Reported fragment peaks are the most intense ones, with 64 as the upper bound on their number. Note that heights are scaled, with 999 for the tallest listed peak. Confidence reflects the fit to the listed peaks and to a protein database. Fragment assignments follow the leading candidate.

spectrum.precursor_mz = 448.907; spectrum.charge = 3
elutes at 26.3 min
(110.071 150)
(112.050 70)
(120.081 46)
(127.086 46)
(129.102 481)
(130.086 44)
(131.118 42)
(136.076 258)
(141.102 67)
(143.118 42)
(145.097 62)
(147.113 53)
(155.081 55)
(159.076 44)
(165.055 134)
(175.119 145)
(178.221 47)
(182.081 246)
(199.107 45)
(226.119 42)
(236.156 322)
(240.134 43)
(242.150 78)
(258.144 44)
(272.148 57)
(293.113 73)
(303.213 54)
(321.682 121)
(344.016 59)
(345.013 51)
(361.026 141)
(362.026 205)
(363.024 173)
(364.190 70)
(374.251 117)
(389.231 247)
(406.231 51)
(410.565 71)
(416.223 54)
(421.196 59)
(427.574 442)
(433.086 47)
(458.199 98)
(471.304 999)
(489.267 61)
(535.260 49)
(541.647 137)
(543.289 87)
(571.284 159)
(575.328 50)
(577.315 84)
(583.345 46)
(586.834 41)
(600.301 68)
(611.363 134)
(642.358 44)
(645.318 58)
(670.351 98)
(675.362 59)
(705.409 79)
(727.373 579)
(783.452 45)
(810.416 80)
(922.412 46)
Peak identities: {"175.119": "y1", "303.213": "y2", "374.251": "y3", "471.304": "y4", "236.156": "y4++", "675.362": "y6", "586.834": "y10++", "410.565": "y11+++", "458.199": "b4", "571.284": "b5", "670.351": "b6", "727.373": "b7", "364.190": "b7++", "611.363": "y6-CH4SO", "810.416": "b8-CH4SO", "543.289": "a5", "642.358": "a6", "427.574": "parent-CH4SO+++"}
Sequence: DGERLVGM(ox)PAKR [very high, 99%]
Modifications: oxidation on M8
Formula: C55H97N19O18S
Backbone bonds with an ion: 10 of 11
Taxon: Homo sapiens
Measured neutral mass: 1343.699 Da
Stretches of unproven order: E3-R4

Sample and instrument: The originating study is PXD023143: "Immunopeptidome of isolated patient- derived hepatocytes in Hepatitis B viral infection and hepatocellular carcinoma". Organism: Homo sapiens. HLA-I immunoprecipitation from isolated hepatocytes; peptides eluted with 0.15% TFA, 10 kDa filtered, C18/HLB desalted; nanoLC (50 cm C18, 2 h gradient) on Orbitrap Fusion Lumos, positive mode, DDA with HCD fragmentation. Sample details: extract: HLA-I bound peptides (immunoprecipitation). Data were acquired on peptides that had not been treated with a protease. Which instrument and fragmentation? Orbitrap Fusion Lumos and HCD.